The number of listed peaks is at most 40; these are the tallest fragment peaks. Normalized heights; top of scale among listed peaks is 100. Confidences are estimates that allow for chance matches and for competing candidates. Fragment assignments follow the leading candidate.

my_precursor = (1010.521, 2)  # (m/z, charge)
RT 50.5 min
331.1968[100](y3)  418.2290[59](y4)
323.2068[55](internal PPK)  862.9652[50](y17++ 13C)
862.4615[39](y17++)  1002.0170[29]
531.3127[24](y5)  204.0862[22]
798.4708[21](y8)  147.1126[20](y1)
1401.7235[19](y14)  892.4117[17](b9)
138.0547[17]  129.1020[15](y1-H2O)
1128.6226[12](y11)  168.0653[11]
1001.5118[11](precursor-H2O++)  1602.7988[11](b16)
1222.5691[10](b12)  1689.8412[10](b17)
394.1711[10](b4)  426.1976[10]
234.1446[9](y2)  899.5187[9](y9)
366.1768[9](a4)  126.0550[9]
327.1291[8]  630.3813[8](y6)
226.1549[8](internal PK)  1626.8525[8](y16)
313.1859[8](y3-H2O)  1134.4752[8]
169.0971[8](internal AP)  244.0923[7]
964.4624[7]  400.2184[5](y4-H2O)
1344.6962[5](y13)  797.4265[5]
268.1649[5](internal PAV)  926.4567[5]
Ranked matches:
  [Gln->pyro-Glu]-QNAPPKGTDTQTPAVLSPSK (very high)
Explained intensity: 81%; Cleavages seen: 13 of 19; Protein match: 28S rRNA (cytosine(4447)-C(5))-methyltransferase (NOP2, P46087); Position in protein: 716-735; Taxon: Homo sapiens; Order not fixed by the main ion series: Q1-A3, P5-K6, T8-D9, T10-Q11, P13-A14

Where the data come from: Organism: Homo sapiens. Recorded for this sample: method: strong cation exchange fractionation; extract: strong cation exchange peptide fraction; fraction: SCX fraction 2. The protease used was trypsin. Ions fragmented via HCD.